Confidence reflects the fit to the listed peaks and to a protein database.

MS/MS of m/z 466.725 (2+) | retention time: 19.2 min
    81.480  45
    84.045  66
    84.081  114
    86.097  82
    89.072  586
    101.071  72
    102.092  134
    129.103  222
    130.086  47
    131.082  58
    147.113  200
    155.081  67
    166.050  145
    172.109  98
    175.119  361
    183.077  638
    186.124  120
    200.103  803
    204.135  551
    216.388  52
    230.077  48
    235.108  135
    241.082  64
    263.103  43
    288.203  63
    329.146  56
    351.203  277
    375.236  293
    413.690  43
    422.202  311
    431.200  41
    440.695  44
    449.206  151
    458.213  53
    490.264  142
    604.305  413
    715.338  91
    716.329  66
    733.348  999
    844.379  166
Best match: AQENDSIR (0.99)
Chemical formula: C36H61N13O16
Theoretical neutral mass: 931.4359 Da
Share of listed intensity explained: 60%
Cleavages seen: 6 of 7
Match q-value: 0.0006
Protein: 60S ribosomal protein L7 (Esi_0103_0025, D8LCF0)
Residues: 62-69
Taxon: Ectocarpus siliculosus
Observed mass: 931.435 Da
Stretches of unproven order: A1-Q2
Peak assignments:
y6	733.348
b2	200.103
b2-NH3	183.077
y5	604.305
y1	175.119
y7-H2O^2	422.202
y3	375.236
y7-NH3	844.379
y4	490.264
a2	172.109
y6-H2O	715.338
immonium L/I	86.097
immonium Q	101.071
immonium E-H2O	84.045
y2	288.203
b3	329.146
prec-NH3^2	458.213
internal ND	230.077

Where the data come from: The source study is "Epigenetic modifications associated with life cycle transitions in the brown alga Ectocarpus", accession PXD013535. This one is from Ectocarpus siliculosus. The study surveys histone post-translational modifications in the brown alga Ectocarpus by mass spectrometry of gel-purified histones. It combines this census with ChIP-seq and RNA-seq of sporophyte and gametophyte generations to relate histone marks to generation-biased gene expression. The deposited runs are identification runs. Experimental condition: strain: Ec32; material: histones from isolated nuclei; extract: acid-extracted histones, SDS-PAGE gel band, protease digest. The proteins were cleaved with trypsin. Which instrument and fragmentation? Q Exactive HF-X and HCD.